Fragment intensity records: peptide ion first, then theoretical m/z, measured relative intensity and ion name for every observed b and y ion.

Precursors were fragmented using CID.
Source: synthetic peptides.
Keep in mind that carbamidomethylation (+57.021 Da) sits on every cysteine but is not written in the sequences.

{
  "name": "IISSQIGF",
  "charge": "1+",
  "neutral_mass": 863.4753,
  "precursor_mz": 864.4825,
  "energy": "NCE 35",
  "peak_list": [[336.192,3,"y3"],[464.250,5,"y4"],[529.298,52,"b5"],[551.282,9,"y5"],[638.314,15,"y6"],[642.382,100,"b6"],[699.404,57,"b7"],[751.398,4,"y7"]]
}

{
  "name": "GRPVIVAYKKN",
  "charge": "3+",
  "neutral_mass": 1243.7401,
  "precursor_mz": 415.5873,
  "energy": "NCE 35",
  "peak_list": [[133.061,2,"y1"],[205.629,1,"b4^2"],[214.130,4,"b2"],[261.156,10,"y2"],[262.171,13,"b5^2"],[276.661,8,"y4^2"],[311.705,60,"b6^2"],[347.224,20,"b7^2"],[361.713,29,"y6^2"],[389.251,15,"y3"],[410.251,33,"b4"],[428.756,4,"b8^2"],[492.803,11,"b9^2"],[516.316,9,"y9^2"],[523.335,100,"b5"],[552.314,32,"y4"],[556.851,24,"b10^2"],[594.367,5,"y10^2"],[622.404,27,"b6"],[623.351,69,"y5"],[693.441,7,"b7"],[722.420,17,"y6"],[856.504,4,"b8"],[984.599,2,"b9"]]
}

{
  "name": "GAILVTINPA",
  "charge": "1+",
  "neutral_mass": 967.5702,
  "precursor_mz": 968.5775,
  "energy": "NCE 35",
  "peak_list": [[355.234,3,"b4"],[414.235,1,"y4"],[454.302,7,"b5"],[515.282,10,"y5"],[555.350,19,"b6"],[614.351,7,"y6"],[668.434,49,"b7"],[782.477,100,"b8"],[840.519,1,"y8"],[879.530,14,"b9"]]
}

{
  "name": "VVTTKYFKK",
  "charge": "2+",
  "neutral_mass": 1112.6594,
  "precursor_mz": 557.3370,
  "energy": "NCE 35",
  "peak_list": [[199.144,15,"b2"],[275.208,15,"y2"],[300.192,6,"b3"],[357.221,3,"y5^2"],[401.239,3,"b4"],[407.745,3,"y6^2"],[422.276,9,"y3"],[458.269,100,"y7^2"],[484.284,5,"b8^2"],[507.803,36,"y8^2"],[529.334,54,"b5"],[585.340,24,"y4"],[692.398,12,"b6"],[713.434,14,"y5"],[814.482,22,"y6"],[839.466,43,"b7"],[915.530,89,"y7"],[967.561,54,"b8"],[1014.598,2,"y8"]]
}